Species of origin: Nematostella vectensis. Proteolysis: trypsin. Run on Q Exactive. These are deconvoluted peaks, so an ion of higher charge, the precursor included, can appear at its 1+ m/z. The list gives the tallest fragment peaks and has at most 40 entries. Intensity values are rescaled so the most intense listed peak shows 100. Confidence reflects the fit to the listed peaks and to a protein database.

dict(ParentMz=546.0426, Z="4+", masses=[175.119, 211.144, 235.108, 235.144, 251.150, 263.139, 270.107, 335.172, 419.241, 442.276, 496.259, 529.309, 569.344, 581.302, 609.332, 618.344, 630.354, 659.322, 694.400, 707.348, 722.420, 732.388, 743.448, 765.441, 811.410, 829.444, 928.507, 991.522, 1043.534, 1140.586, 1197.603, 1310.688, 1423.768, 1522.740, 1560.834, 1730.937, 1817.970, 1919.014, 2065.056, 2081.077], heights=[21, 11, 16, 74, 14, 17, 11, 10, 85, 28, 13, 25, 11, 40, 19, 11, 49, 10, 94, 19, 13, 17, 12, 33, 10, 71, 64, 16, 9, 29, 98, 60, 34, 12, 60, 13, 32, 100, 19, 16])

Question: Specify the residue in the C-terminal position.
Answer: Arginine, written R.

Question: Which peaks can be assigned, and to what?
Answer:
  175.12 y1
  419.24 y3
  694.40 y5
  765.44 y6
  928.51 y7
  1043.53 y8
  1140.59 y9
  1197.60 y10
  1310.69 y11
  1423.77 y12
  1560.83 y13
  1730.94 y15
  1817.97 y16
  1919.01 y17
  263.14 b2
  2065.06 y18-17
  235.14 a2
  235.11 internal-YA
  251.15 internal-LH
  270.11 internal-GPD

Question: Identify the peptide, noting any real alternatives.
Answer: VYTSGLHLIGPDYAFKPFR (prob. 99%)

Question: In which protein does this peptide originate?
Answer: Band 7 domain-containing protein (NEMVEDRAFT_v1g231988, A7RM36), residues 2426 to 2444.

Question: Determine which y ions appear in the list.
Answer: y1, y3, y5, y6, y7, y8, y9, y10, y11, y12, y13, y15, y16 and y17.

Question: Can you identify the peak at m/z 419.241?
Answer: Peak m/z 419.241 -> y3: the last 3 residues (PFR), charge 1+.

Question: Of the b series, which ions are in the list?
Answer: b2.